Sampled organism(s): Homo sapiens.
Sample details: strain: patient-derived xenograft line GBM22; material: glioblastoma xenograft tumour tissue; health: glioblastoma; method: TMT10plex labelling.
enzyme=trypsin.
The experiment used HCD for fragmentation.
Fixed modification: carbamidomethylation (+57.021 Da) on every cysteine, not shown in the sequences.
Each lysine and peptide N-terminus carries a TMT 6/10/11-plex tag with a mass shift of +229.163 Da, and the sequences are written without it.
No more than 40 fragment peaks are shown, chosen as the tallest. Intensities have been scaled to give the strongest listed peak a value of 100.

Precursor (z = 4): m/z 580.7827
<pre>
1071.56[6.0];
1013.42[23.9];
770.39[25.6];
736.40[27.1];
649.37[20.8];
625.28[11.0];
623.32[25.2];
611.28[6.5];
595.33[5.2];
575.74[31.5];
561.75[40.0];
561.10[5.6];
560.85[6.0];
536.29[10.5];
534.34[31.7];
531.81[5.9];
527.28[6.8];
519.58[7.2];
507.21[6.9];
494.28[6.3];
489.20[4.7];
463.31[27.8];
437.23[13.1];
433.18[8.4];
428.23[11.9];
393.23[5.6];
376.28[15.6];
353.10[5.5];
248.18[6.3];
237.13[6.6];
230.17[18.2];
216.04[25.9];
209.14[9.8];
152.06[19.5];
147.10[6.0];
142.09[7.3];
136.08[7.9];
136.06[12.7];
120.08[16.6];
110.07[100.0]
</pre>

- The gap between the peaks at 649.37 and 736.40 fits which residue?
  Between the peaks lies a gap of 87.03, matching serine (S), for which the residue mass is 87.03.

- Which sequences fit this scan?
  YTEFY[Phospho]HVPTHSDASK
Confidence: 0.99
Other candidates: none

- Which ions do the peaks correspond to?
  376.28  y1
463.31  y2
534.34  y3
649.37  y4
736.40  y5
437.23  y6++
1071.56  y8
536.29  y8++
393.23  b1
494.28  b2
623.32  b3
770.39  b4
1013.42  b5
575.74  b6++
625.28  b7++
428.23  y6-H2O++
527.28  y8-H2O++
595.33  a3
209.14  int. HV-CO
237.13  int. HV
110.07  imm. H
120.08  imm. F
136.08  imm. Y
216.04  imm. Y(ph)
230.17  tag ion

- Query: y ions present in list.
  y1, y2, y3, y4, y5, y6 and y8.

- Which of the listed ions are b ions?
  b1, b2, b3, b4, b5, b6 and b7.

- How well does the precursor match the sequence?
  Calc. m/z 580.7817, error +1.7 ppm.

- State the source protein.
  PDZ and LIM domain protein 5 (PDLIM5, Q96HC4), residues 247 to 261.